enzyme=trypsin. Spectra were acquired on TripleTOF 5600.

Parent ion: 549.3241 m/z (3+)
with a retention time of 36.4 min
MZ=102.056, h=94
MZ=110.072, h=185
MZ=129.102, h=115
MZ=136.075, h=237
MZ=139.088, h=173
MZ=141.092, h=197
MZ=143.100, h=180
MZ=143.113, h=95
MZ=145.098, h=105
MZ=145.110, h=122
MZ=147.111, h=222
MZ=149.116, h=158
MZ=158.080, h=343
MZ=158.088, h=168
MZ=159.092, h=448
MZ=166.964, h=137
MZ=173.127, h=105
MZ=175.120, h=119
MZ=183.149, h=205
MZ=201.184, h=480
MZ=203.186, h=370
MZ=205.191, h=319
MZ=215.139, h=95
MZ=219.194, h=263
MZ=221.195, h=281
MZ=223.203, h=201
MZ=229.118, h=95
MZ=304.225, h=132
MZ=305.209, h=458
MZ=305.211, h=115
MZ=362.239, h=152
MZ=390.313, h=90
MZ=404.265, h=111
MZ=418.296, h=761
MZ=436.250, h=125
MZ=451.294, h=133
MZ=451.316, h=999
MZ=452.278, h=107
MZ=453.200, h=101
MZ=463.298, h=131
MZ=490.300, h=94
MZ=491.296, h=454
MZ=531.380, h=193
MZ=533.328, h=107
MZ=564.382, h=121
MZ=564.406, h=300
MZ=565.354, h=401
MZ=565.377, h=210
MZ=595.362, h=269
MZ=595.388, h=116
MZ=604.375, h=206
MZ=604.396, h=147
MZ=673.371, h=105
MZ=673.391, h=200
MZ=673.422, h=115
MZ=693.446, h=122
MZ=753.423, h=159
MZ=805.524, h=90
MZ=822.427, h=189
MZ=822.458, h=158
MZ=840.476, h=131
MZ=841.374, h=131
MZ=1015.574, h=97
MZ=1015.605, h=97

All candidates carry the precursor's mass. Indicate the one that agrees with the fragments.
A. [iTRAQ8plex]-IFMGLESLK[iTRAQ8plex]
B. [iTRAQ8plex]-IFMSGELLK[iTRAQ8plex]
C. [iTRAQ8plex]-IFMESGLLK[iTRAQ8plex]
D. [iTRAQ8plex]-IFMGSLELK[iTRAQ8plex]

Answer: D
How many b and y ions does each candidate match? 5 for A, 5 for B, 4 for C and 7 for D.

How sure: fairly confident, 90%
Explained peaks: y(1) = 451.32, y(2) = 564.41, y(3) = 693.45, b(1) = 418.30, b(2) = 565.35, b(4) = 753.42, b(5) = 840.48, b(5)-18 = 822.46, E immonium = 102.06, cleaved tag = 305.21